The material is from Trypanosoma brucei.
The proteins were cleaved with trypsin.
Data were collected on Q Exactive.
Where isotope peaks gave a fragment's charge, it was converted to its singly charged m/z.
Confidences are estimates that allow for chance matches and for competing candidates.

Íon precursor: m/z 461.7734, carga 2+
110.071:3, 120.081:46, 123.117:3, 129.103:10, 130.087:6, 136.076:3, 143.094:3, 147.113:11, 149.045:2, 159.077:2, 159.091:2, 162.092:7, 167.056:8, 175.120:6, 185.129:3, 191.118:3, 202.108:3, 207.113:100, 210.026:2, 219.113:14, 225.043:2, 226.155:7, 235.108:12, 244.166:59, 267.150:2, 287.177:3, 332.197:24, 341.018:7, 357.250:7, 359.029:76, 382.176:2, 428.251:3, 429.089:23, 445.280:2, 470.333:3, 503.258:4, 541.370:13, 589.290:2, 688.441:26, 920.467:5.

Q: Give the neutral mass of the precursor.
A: 921.532 Da, the result of (m/z minus 1.00728) times 2.

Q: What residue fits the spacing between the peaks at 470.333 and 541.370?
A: For a gap of 71.037, the match is alanine (A), with residue mass 71.037.

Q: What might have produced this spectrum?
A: SFFALLPK (confidence 99%)

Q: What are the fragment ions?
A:
- 120.08: immonium F
- 129.10: y1-H2O
- 130.09: y1-NH3
- 147.11: y1
- 185.13: internal AL
- 191.12: internal FA-CO
- 207.11: a2
- 219.11: internal FA
- 226.16: y2-H2O
- 235.11: b2
- 244.17: y2
- 332.20: internal FAL
- 357.25: y3
- 382.18: b3
- 445.28: internal FALL
- 470.33: y4
- 541.37: y5
- 688.44: y6

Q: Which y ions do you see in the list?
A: y1, y2, y3, y4, y5 and y6.

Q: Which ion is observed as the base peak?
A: At m/z 207.113 the ion is a2, which denotes the first 2 residues (SF), charge 1+, minus CO.